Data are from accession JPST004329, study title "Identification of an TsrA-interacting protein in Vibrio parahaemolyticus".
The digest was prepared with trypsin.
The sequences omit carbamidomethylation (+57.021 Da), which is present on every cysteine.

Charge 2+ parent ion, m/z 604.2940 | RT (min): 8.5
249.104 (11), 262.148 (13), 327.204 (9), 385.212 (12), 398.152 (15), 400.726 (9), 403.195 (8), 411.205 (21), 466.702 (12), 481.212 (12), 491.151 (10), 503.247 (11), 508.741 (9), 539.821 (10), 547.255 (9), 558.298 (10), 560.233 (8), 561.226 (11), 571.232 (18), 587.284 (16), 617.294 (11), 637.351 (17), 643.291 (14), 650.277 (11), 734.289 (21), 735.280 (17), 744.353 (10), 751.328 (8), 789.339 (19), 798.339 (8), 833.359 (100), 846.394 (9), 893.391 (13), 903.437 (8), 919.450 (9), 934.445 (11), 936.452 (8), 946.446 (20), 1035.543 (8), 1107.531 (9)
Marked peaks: 833.359 b7 | 411.205 b4 | 734.289 b6 | 946.446 b8 | 571.232 b5 | 637.351 y5 | 934.445 y7 | 503.247 y8(2+)
Suggested sequence: TTAHCYVLKD
Estimated confidence: confident, 99%
Not ruled out: n/a
Share of listed intensity explained: 39%; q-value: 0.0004; Precursor neutral mass: 1206.573 Da; Residues whose order the peaks leave open: K9-D10